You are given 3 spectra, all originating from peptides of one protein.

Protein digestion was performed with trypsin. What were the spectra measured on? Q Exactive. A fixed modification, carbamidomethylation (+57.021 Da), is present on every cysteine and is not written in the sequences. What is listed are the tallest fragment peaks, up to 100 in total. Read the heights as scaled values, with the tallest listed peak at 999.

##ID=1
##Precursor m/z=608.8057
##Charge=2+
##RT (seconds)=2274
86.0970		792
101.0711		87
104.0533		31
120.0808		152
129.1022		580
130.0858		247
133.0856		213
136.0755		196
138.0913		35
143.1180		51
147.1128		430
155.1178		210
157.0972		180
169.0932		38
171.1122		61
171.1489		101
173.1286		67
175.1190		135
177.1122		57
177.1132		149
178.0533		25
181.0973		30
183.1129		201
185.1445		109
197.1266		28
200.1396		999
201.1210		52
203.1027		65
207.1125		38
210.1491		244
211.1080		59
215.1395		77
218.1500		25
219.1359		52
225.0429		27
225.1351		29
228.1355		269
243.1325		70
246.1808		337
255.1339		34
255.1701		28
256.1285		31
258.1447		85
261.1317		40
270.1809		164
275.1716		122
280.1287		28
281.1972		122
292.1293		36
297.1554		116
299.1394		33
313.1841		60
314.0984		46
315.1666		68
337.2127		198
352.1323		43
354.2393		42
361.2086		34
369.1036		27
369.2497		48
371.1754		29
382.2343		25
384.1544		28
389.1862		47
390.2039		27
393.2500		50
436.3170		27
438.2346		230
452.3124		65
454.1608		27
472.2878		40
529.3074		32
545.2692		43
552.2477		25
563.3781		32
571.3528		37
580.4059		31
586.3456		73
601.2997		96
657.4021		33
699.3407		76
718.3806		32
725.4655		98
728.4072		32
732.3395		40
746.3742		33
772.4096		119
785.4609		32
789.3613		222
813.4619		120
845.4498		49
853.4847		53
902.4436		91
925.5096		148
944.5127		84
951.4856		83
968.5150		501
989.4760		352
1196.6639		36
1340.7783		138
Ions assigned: 147.1128 [y1 +K], 218.1500 [y2 +A], 275.1716 [y3 +G], 438.2346 [y4 +Y], 601.2997 [y5 +Y], 732.3395 [y6 +M], 789.3613 [y7 +G], 902.4436 [y8 +L], 989.4760 [y9 +S], 228.1355 [b2 +NI], 315.1666 [b3 +S], 129.1022 [y1-H2O], 130.0858 [y1-NH3], 201.1210 [y2-NH3], 258.1447 [y3-NH3], 211.1080 [b2-NH3], 297.1554 [b3-H2O], 200.1396 [a2], 143.1180 [int LG-CO], 171.1122 [int LG], 292.1293 [int YGA], 352.1323 [int GMY], 384.1544 [int YYG], 389.1862 [int SLGM], 86.0970 [immonium L/I], 104.0533 [immonium M], 136.0755 [immonium Y]
Candidate: NISLGMYYGAK, probability 99%

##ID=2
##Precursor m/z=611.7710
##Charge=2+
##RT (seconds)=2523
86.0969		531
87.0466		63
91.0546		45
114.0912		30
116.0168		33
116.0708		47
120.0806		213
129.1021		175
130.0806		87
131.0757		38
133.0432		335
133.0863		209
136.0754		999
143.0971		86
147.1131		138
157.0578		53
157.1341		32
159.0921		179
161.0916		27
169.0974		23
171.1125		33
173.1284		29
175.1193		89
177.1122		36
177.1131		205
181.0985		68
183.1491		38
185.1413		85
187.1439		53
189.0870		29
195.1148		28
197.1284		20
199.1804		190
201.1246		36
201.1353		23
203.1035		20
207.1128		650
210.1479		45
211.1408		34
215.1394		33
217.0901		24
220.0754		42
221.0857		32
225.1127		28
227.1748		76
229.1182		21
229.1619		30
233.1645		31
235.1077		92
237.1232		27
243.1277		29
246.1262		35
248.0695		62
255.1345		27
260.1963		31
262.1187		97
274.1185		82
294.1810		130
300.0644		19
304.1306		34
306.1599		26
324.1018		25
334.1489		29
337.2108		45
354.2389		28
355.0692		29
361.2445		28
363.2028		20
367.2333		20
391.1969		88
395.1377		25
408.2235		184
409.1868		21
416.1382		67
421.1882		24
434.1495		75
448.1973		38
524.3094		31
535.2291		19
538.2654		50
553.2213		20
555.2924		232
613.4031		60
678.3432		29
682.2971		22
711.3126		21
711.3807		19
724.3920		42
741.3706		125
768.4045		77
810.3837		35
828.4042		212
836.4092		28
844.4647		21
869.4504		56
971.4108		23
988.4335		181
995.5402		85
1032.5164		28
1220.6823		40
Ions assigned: 147.1131 [y1 +K], 294.1810 [y2 +F], 408.2235 [y3 +N], 555.2924 [y4 +F], 741.3706 [y5 +W], 828.4042 [y6 +S], 988.4335 [y7 +C], 235.1077 [b2 +AY], 395.1377 [b3 +C], 129.1021 [y1-H2O], 391.1969 [y3-NH3], 538.2654 [y4-NH3], 971.4108 [y7-NH3], 207.1128 [a2], 220.0754 [int CS-CO], 248.0695 [int CS], 262.1187 [int FN], 274.1185 [int SW], 324.1018 [int YC], 409.1868 [int FNF], 416.1382 [int CSW-H2O], 421.1882 [int SWF], 434.1495 [int CSW], 448.1973 [int WFN], 535.2291 [int SWFN], 120.0806 [immonium F], 133.0432 [immonium C(cam)], 136.0754 [immonium Y], 159.0921 [immonium W]
Candidate: AYCSWFNFK, probability 99%
Probable co-eluting peptide: IISAIAEYTIK, charge 2, m/z 611.36; its peaks: 227.1748 [b2], 260.1963 [y2], 361.2445 [y3], 524.3094 [y4], 724.3920 [y6], 995.5402 [y9]

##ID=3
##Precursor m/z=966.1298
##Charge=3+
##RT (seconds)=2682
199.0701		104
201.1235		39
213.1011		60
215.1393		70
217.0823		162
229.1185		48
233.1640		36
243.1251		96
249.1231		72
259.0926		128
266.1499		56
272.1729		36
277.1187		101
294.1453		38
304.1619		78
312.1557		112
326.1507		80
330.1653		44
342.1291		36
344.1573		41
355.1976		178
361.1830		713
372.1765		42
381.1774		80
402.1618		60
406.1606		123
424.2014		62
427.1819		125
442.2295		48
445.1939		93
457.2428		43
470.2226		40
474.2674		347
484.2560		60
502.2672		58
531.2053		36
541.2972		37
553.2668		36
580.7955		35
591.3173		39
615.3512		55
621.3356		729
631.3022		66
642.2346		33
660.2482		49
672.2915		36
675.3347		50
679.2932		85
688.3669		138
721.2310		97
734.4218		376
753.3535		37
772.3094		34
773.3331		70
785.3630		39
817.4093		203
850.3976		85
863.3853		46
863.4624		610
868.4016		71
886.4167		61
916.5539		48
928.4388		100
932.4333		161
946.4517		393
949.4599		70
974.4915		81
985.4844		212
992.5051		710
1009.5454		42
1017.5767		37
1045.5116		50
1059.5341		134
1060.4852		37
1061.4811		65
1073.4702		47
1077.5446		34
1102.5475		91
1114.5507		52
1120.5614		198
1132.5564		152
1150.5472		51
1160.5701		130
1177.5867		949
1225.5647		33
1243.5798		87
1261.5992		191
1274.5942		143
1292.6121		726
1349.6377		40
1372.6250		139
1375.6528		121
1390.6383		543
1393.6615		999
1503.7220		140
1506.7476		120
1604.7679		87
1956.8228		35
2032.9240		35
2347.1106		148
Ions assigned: 304.1619 [y2 +ER], 361.1830 [y3 +G], 474.2674 [y4 +I], 621.3356 [y5 +F], 734.4218 [y6 +I], 863.4624 [y7 +E], 992.5051 [y8 +E], 1120.5614 [y9 +Q], 1177.5867 [y10 +G], 1292.6121 [y11 +D], 1393.6615 [y12 +T], 1506.7476 [y13 +I], 217.0823 [b2 +ES], 330.1653 [b3 +L], 445.1939 [b4 +D], 886.4167 [b8], 985.4844 [b9 +V], 1132.5564 [b10 +F], 1261.5992 [b11 +E], 631.3022 [b11 2+], 1390.6383 [b12 +E], 1503.7220 [b13 +I], 1604.7679 [b14 +T], 344.1573 [y3-NH3], 457.2428 [y4-NH3], 974.4915 [y8-H2O], 1102.5475 [y9-H2O], 1274.5942 [y11-H2O], 1375.6528 [y12-H2O], 199.0701 [b2-H2O], 312.1557 [b3-H2O], 427.1819 [b4-H2O], 868.4016 [b8-H2O], 1114.5507 [b10-H2O], 1243.5798 [b11-H2O], 1372.6250 [b12-H2O], 1073.4702 [b19-NH3 2+], 201.1235 [int SL], 215.1393 [int IT], 229.1185 [int LD], 249.1231 [int FE-CO], 259.0926 [int EE], 277.1187 [int FE], 342.1291 [int DPE], 355.1976 [int PEK], 372.1765 [int EEI], 402.1618 [int TDGQ], 406.1606 [int FEE], 442.2295 [int PEKS], 470.2226 [int DPEK], 541.2972 [int PEKSV], 688.3669 [int PEKSVF]
Candidate: ESLDPEKSVFEEITDGQEEIFIGER, probability 99%

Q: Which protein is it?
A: ABC transporter domain-containing protein (LOC112278821, A0A2K1L300, Physcomitrium patens).

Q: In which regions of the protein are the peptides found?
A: NISLGMYYGAK (131-141), ESLDPEKSVFEEITDGQEEIFIGER (505-529), AYCSWFNFK (535-543).

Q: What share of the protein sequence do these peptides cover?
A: Out of 661 residues, 45; that is 7%.